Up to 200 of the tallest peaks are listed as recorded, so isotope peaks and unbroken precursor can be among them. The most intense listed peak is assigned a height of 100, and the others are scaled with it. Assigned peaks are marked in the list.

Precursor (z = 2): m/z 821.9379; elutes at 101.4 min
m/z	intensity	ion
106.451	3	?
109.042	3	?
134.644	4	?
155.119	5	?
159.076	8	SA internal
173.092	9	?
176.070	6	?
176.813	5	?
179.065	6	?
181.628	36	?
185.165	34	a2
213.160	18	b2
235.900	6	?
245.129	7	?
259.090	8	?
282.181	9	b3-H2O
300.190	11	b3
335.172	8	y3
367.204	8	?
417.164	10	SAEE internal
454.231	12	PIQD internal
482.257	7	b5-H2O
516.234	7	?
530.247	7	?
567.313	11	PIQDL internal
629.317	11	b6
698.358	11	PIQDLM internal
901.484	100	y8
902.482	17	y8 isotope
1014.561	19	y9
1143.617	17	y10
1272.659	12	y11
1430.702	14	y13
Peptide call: VISAEEIPIQDLMGK (confident, 99%)
Formula: C72H123N17O24S; Matched intensity: 74%; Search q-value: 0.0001; Order not fixed by the main ion series: V1-I2, P8-L12, M13-K15

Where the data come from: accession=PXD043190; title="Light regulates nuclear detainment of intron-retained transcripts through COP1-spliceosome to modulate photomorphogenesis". Origin (species): Arabidopsis thaliana. Recorded for this sample: genotype: DCS1 overexpression (YFP tag); treatment: immunoprecipitation bait DCS1 (YFP tag). The digestion used trypsin. The spectra come from Orbitrap Fusion, and fragmentation was by HCD.